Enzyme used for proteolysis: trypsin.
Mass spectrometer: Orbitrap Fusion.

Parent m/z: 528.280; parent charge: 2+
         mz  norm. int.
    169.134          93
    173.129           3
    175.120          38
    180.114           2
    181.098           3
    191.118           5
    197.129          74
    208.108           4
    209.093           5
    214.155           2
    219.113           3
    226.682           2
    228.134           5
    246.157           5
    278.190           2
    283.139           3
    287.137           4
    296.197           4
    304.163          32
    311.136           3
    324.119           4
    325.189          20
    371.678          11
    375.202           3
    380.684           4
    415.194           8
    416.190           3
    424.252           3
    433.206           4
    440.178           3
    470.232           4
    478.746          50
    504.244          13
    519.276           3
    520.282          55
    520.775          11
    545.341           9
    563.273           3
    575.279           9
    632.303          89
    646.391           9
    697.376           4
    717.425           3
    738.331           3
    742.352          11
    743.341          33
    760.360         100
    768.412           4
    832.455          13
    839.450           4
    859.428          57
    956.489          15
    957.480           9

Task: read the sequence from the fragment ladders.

The precursor's neutral mass is 1054.545 Da, given m/z 528.280 and charge 2+.

Series: y; read from: C-terminus; start: water plus a proton (19.018):
y1 175.120: +156.102 = R
y2 304.163: +129.043 = E
y3 433.206: +129.043 = E
y4 504.244: +71.038 = A
y5 575.279: +71.035 = A
y6 632.303: +57.024 = G
y7 760.360: +128.057 = Q
y8 859.428: +99.068 = V
y9 956.489: +97.061 = P
MH+ - last y ion: 99.06 = V

b series, N-terminal residue first, counted from a proton (1.007):
b2 197.129: +196.122 = a mass that would fit P + V
b3 296.197: +99.068 = V
b4 424.252: +128.055 = Q

The matched sequence, VPVQGAAEER, has a theoretical mass of 1054.541 Da.

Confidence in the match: 99%
Fragment annotation:
- a2+, 169.134
- y1+, 175.120
- b2+, 197.129
- int. VQ, 228.134
- b3-H2O+, 278.190
- y2-NH3+, 287.137
- b3+, 296.197
- y2+, 304.163
- int. PVQ, 325.189
- y7-H2O++, 371.678
- y7++, 380.684
- y3-H2O+, 415.194
- b4+, 424.252
- y3+, 433.206
- y9-NH3++, 470.232
- y9++, 478.746
- y4+, 504.244
- p-H2O++, 519.276
- y5+, 575.279
- y6+, 632.303
- y7-H2O+, 742.352
- y7-NH3+, 743.341
- y7+, 760.360
- y8+, 859.428
- y9+, 956.489